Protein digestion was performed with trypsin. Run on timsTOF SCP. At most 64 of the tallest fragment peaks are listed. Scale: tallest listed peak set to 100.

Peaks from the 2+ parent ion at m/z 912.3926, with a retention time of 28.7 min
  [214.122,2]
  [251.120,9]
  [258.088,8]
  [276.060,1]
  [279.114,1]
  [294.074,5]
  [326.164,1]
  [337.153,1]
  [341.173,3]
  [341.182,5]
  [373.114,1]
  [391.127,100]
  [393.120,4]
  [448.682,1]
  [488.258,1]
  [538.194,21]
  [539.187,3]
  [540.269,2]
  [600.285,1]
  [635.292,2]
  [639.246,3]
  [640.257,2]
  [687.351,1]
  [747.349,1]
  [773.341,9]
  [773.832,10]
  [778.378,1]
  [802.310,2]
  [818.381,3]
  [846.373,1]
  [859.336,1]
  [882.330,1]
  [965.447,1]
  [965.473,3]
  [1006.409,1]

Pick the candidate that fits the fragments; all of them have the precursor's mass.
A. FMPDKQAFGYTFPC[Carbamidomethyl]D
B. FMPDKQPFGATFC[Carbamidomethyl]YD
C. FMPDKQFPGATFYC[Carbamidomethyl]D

Candidate A, FMPDKQAFGYTFPC[Carbamidomethyl]D. Matched b and y ions stand at 12 for A, 3 for B and 4 for C.

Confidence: 0.99
Peak assignments: y2 +C[Carbamidomethyl]D at 294.074, y3 +P at 391.127, y4 +F at 538.194, y5 +T at 639.246, y6 +Y at 802.310, y7 +G at 859.336, y8 +F at 1006.409, y13 2+ at 773.341, b2 +FM at 279.114, b6 at 747.349, b7 +A at 818.381, b8 +F at 965.447, y2-H2O at 276.060, y3-H2O at 373.114, b11-NH3 2+ at 635.292, a2 at 251.120, int(PC[Carbamidomethyl]) at 258.088, int(PDK) at 341.182